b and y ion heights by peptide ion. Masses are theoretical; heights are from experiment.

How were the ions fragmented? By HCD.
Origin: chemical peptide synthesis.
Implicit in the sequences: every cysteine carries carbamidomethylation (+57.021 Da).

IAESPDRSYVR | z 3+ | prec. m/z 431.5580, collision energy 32
175.119 12 y1
185.128 7 b2
340.696 15 y5++
446.735 7 y7++
490.251 34 y8++
524.283 4 y4
554.773 47 y9++
590.291 100 y10++

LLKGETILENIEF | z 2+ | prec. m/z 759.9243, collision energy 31
166.086 38 y1
227.175 19 b2
295.129 25 y2
355.270 5 b3
378.237 3 b7++
408.213 8 y3
412.292 5 b4
434.779 6 b8++
499.300 25 b9++
541.334 19 b5
556.322 44 b10++
612.864 25 b11++
642.382 32 b6
755.466 70 b7
764.383 5 y6
868.550 40 b8
997.593 48 b9
1111.636 100 b10
1224.720 30 b11
1292.673 5 y11
1353.762 8 b12

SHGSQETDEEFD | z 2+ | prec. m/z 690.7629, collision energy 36
134.045 26 y1
225.098 63 b2
281.113 100 y2
282.120 38 b3
313.630 6 b6++
369.152 24 b4
421.667 5 b8++
486.189 4 b9++
497.210 42 b5
550.710 2 b10++
626.253 67 b6
727.301 28 b7
842.328 88 b8
971.370 92 b9
1100.413 78 b10

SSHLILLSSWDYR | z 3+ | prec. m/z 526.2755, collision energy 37
175.071 2 b2
175.119 16 y1
312.130 28 b3
338.182 100 y2
425.214 47 b4
453.209 24 y3
538.298 51 b5
639.289 22 y4
651.382 30 b6
726.321 24 y5
764.466 3 b7
813.353 38 y6
926.437 6 y7

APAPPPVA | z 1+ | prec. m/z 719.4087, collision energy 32
169.097 7 b2
240.134 3 b3
286.176 12 y3
337.187 10 b4
383.229 56 y4
434.240 4 b5
480.282 100 y5
551.319 5 y6
630.361 2 b7